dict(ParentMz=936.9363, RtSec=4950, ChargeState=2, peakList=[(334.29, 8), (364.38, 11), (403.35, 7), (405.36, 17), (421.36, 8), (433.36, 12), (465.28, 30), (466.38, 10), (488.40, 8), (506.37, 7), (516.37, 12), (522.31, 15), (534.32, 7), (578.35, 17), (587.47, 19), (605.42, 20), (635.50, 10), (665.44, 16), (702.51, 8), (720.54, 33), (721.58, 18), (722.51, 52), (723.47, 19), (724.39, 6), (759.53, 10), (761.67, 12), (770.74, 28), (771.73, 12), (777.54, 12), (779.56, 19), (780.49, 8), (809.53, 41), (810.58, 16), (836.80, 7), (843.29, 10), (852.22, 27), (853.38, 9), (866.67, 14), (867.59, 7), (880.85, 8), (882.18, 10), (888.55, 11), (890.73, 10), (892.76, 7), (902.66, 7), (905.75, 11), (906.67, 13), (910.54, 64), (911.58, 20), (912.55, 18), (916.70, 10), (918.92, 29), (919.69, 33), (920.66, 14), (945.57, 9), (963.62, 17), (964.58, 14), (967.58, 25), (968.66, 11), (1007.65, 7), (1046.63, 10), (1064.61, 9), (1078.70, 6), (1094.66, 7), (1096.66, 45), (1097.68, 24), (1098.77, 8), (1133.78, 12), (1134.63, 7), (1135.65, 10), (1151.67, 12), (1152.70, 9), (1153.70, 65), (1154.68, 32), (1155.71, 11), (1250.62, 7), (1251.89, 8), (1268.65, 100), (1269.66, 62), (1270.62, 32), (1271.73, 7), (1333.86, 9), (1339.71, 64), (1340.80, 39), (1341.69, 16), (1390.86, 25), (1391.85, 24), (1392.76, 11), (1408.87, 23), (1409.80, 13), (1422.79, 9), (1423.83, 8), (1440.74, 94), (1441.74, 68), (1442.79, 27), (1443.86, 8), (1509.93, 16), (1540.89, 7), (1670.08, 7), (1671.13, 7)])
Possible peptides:
#1 LGYVTADGE(+57.02)TSGSITC(+57.02)GK (confidence 0.70)
Peak labels: 1268.65 = y12+, 1440.74 = y14+, 1441.74 = y14+ 13C, 1153.70 = y11+, 910.54 = y9+, 1339.71 = y13+, 1269.66 = y12+ 13C, 722.51 = y7+, 1096.66 = y10+, 809.53 = y8+, 1340.80 = y13+ 13C, 720.54 = b7+, 1154.68 = y11+ 13C, 465.28 = y4+, 770.74 = y15++, 852.22 = y16++, 1390.86 = b14-H2O+, 1097.68 = y10+ 13C, 1391.85 = b14-H2O+ 13C, 1408.87 = b14+, 605.42 = b6+, 911.58 = y9+ 13C, 723.47 = y7+ 13C, 587.47 = b6-H2O+, 721.58 = b7+ 13C, 963.62 = b9+, 578.35 = y5+, 405.36 = a4+, 1509.93 = b15+, 665.44 = y6+, 810.58 = y8+ 13C, 1409.80 = b14+ 13C, 433.36 = b4+, 777.54 = b8+, 1151.67 = b11+, 516.37 = b5-H2O+, 364.38 = y3+, 466.38 = y4+ 13C, 1135.65 = y11-H2O+, 759.53 = b8-H2O+, 1046.63 = b10-H2O+, 945.57 = b9-H2O+, 1064.61 = b10+, 1422.79 = y14-H2O+, 1152.70 = b11+ 13C, 702.51 = b7-H2O+, 334.29 = b3+, 534.32 = b5+, 506.37 = a5+, 1250.62 = y12-H2O+, 1078.70 = y10-H2O+

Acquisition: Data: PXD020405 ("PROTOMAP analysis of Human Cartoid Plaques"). organism=Homo sapiens. Recorded for this sample: material: carotid atherosclerotic plaque tissue; clinical group: carotid atherosclerosis; method: SDS-PAGE in-gel tryptic digest, label-free LC-MS/MS; fraction: gel band 3. Digestion of the proteins employed trypsin. Fragmentation | CID. Low-resolution MS/MS; allow 0.5 m/z on fragment masses.